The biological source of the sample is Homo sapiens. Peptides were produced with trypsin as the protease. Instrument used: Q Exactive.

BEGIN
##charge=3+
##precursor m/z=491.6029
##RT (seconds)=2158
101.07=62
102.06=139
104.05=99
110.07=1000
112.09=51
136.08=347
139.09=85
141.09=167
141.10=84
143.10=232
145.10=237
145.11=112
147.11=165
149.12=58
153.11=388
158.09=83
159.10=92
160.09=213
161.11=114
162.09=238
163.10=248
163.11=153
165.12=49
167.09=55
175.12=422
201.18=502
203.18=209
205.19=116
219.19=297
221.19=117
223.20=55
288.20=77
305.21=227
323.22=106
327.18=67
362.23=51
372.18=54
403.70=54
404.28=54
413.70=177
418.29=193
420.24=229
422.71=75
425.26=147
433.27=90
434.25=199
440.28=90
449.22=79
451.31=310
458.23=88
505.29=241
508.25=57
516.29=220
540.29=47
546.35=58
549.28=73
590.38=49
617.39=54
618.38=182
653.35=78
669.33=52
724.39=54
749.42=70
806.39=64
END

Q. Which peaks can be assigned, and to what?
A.
  175.12 y1 +R
  516.29 y5
  653.35 y6 +H
  327.18 y6^2
  724.39 y7 +A
  434.25 b1 +(itraq8)-E
  505.29 b2 +A
  618.38 b3 +L
  749.42 b4 +M
  158.09 y1-NH3
  590.38 a3
  102.06 E immonium
  104.05 M immonium
  110.07 H immonium
  112.09 R-NH3 immonium

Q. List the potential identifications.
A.
- (itraq8)-EALMAHGLGNR	99%

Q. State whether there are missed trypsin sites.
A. No, none.